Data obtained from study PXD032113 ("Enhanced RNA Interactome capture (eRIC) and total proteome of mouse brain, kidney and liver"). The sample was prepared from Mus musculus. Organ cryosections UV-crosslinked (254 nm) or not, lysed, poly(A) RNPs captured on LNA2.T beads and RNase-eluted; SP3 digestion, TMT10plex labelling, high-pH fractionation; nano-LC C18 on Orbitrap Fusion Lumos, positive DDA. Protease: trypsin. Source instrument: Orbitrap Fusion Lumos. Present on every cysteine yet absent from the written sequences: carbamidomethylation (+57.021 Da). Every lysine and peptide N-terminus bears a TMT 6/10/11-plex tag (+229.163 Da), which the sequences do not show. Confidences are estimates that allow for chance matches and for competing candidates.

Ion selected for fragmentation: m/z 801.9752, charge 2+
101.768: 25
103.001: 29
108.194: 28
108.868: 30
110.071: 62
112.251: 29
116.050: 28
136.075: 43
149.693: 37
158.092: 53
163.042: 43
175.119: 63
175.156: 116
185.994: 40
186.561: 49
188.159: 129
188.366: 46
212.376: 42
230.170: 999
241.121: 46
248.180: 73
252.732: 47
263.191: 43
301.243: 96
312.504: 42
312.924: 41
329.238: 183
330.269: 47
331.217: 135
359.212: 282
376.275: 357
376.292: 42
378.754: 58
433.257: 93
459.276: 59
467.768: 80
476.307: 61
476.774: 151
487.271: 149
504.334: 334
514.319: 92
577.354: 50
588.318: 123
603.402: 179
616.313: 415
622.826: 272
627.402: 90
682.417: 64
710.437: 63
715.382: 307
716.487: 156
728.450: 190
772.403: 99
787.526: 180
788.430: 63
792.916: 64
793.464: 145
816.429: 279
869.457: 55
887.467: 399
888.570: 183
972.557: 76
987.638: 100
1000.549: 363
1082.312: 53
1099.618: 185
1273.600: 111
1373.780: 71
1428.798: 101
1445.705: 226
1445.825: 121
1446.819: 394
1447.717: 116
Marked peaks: 376.28 [y1+ +K]; 504.33 [y2+ +Q]; 603.40 [y3+ +V]; 716.49 [y4+ +L]; 787.53 [y5+ +A]; 888.57 [y6+ +T]; 987.64 [y7+ +V]; 359.21 [b1+ +E]; 487.27 [b2+ +Q]; 616.31 [b3+ +E]; 715.38 [b4+ +V]; 816.43 [b5+ +T]; 887.47 [b6+ +A]; 1000.55 [b7+ +L]; 1099.62 [b8+ +V]; 869.46 [b6-H2O+]; 331.22 [a1+]; 459.28 [a2+]; 588.32 [a3+]; 788.43 [a5+]; 972.56 [a7+]; 793.46 [parent-NH3++]; 230.17 [cleaved tag]
ID: EQEVTALVQK
Estimated probability: 0.99
Modifications: only the fixed ones | Matched intensity: 57% | Protein: Ankycorbin (Rai14, Q9EP71) | Precursor neutral mass: 1601.936 Da